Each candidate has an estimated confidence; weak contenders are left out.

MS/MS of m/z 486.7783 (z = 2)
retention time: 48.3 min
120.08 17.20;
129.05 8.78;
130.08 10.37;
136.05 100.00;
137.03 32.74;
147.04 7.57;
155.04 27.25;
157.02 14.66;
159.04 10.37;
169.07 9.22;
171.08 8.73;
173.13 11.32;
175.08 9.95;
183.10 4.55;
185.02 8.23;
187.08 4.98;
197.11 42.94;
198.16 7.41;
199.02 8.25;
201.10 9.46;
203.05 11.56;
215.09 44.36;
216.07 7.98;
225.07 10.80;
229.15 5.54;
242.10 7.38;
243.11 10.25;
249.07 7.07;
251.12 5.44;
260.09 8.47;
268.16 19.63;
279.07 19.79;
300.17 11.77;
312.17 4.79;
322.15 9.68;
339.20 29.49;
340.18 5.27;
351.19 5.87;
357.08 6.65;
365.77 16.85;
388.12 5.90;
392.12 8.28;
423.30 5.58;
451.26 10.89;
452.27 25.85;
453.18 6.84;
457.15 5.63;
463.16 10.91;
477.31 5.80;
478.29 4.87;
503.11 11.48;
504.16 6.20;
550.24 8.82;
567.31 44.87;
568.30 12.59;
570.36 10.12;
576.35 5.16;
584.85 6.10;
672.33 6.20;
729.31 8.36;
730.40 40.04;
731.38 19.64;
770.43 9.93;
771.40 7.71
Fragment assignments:
y1 +K[+8.0142]	155.04
y2 +L	268.16
y3 +A	339.20
y4 +I	452.27
y5 +D	567.31
y6 +Y	730.40
y6++	365.77
b2 +EL	243.11
y2-NH3	251.12
y3-NH3	322.15
b2-H2O	225.07
b3-H2O	388.12
b4-H2O	503.11
a2	215.09
immonium Y	136.05
y4 isotope	453.18
y5 isotope	568.30
y6 isotope	731.38
Interpretation: ELYDIALK[+8.0142]
Match confidence: very high, 99%
Chemical formula: C39[13C]6H73N7[15N]2O14; Calculated mass: 971.5419 Da; Precursor error: +0.2 ppm; Intensity explained: 50%; Source protein: Pentafunctional AROM polypeptide (ARO1, P08566); Species: Saccharomyces cerevisiae; Observed mass: 971.542 Da

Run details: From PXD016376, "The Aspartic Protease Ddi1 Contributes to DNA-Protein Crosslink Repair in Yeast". Organism: Saccharomyces cerevisiae. The study asks whether the conserved aspartic protease Ddi1 helps repair DNA-protein crosslinks in budding yeast. Chromatin from yeast lacking WSS1 and DDI1, complemented with either wild-type DDI1 or the protease-dead ddi1-D220A and treated with hydroxyurea, was compared by SILAC proteomics. Sample details: material: chromatin fraction. Digest: trypsin. Spectra were acquired by HCD fragmentation; the instrument was Orbitrap Fusion. Fragment m/z values are accurate only to about 0.5.